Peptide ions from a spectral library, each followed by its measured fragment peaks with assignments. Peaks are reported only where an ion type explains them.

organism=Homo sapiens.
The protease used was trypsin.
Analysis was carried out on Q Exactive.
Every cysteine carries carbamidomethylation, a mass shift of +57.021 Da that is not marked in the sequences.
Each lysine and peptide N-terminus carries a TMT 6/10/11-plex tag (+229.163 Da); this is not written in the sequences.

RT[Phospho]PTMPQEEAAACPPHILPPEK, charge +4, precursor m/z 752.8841
MZ=110.071|INT=339 immonium H
MZ=133.043|INT=156 immonium C(cam)
MZ=207.124|INT=110 int. PH-CO
MZ=226.119|INT=105 int. PQ
MZ=230.170|INT=387 whole tag
MZ=235.119|INT=87 int. PH
MZ=235.158|INT=99 b(2)-H3PO4++
MZ=284.146|INT=60 b(2)++
MZ=332.172|INT=65 int. PPH
MZ=350.215|INT=51 y(4)++
MZ=355.161|INT=94 int. PQE
MZ=374.191|INT=118 b(4)-H2O++
MZ=376.276|INT=298 y(1)
MZ=445.256|INT=76 int. PPHI
MZ=469.308|INT=553 b(2)-H3PO4
MZ=484.203|INT=69 int. PQEE
MZ=505.318|INT=96 y(2)
MZ=558.341|INT=51 int. PPHIL
MZ=602.371|INT=425 y(3)
MZ=641.326|INT=84 b(9)-H3PO4++
MZ=676.845|INT=82 b(10)-H3PO4++
MZ=690.314|INT=109 b(9)++
MZ=699.424|INT=1000 y(4)
MZ=712.364|INT=69 b(11)-H3PO4++
MZ=725.832|INT=144 b(10)++
MZ=747.881|INT=66 b(12)-H3PO4++
MZ=761.351|INT=125 b(11)++
MZ=796.870|INT=74 b(12)++
MZ=812.508|INT=149 y(5)
MZ=827.898|INT=52 b(13)-H3PO4++
MZ=896.429|INT=60 b(5)
Conf.: near certain

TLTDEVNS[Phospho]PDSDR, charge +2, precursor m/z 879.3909
MZ=112.087|INT=164 immonium R-NH3
MZ=158.092|INT=177 y(1)-NH3
MZ=175.119|INT=1000 y(1)
MZ=213.087|INT=117 int. PD
MZ=230.170|INT=949 whole tag
MZ=273.118|INT=80 y(2)-NH3
MZ=290.145|INT=71 y(2)
MZ=303.222|INT=188 a(1)
MZ=331.217|INT=436 b(1)
MZ=377.177|INT=696 y(3)
MZ=416.307|INT=82 a(2)
MZ=444.301|INT=202 b(2)
MZ=545.347|INT=89 b(3)
MZ=572.229|INT=76 y(5)-NH3
MZ=589.256|INT=366 y(5)
MZ=660.375|INT=544 b(4)
MZ=761.424|INT=109 a(5)
MZ=789.417|INT=373 b(5)
MZ=888.490|INT=95 b(6)
MZ=1000.430|INT=86 y(9)-H3PO4
Conf.: near certain